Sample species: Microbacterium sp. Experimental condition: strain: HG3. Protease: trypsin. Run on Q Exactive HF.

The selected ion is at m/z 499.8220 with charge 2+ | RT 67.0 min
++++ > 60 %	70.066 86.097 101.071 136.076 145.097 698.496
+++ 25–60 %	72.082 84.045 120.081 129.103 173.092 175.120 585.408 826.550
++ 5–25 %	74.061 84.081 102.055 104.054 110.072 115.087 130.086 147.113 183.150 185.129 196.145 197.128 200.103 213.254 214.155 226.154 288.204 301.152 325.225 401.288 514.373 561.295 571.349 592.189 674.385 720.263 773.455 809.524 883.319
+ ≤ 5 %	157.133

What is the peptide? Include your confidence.
1. TAQLALLLR 0.99

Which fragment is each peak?
74.061 (a1) | 84.045 (imm. Q-NH3) | 86.097 (imm. L/I) | 101.071 (imm. Q) | 145.097 (a2) | 157.133 (internal-LA-CO) | 173.092 (b2) | 175.120 (y1) | 185.129 (internal-LA) | 200.103 (internal-AQ) | 288.204 (y2) | 301.152 (b3) | 401.288 (y3) | 514.373 (y4) | 585.408 (y5) | 698.496 (y6) | 809.524 (y7-NH3) | 826.550 (y7)

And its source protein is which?
Adenosylhomocysteinase (NMQ05_17765, A0ACD4B636, Microbacterium maritypicum), residues 121 to 129; the same sequence is also encoded elsewhere (other genes: 3).

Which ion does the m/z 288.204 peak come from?
The ion observed at m/z 288.204 is y2. It represents the last 2 residues (LR), charge 1+.

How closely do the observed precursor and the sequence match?
Since the calculated m/z is 499.8215, the error works out to +1.0 ppm.